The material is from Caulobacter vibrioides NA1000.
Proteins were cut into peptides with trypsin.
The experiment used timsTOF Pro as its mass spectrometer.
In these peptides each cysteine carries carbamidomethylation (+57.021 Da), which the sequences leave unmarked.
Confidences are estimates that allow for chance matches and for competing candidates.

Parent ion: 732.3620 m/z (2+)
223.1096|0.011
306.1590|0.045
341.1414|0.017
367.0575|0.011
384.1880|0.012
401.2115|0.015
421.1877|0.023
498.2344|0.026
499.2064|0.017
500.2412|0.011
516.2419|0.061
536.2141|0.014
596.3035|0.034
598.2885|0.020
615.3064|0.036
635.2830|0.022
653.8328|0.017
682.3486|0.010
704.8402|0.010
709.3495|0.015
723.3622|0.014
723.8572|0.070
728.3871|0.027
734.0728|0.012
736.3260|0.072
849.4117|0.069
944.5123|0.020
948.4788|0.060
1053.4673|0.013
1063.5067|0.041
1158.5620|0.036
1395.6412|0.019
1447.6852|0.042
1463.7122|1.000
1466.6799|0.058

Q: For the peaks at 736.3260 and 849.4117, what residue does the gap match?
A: The gap amounts to 113.0857; the matching residue is leucine or isoleucine (L/I) at residue mass 113.0841.

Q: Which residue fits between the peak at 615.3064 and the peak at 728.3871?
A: The spacing of 113.0807 matches leucine or isoleucine (L/I), whose residue mass is 113.0841.

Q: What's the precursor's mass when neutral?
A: 1462.709 Da, where the mass equals 2 times (m/z − 1.00728).

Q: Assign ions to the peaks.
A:
y2	306.1590
y3	421.1877
y4	536.2141
y5	635.2830
y6	736.3260
y7	849.4117
y8	948.4788
y9	1063.5067
y10 2+	596.3035
b4	401.2115
b5	516.2419
b6	615.3064
b7	728.3871
b11	1158.5620
b4-NH3	384.1880
b5-H2O	498.2344
b5-NH3	499.2064
b6-NH3	598.2885
precursor-H2O 2+	723.3622
precursor-NH3 2+	723.8572
precursor	1463.7122

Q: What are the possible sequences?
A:
1. TGNKDVITVDDMR	very strong

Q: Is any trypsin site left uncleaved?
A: 1 left uncut: after K4.

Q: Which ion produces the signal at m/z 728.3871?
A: What appears at m/z 728.3871 is b7, namely the first 7 residues (TGNKDVI), charge 1+.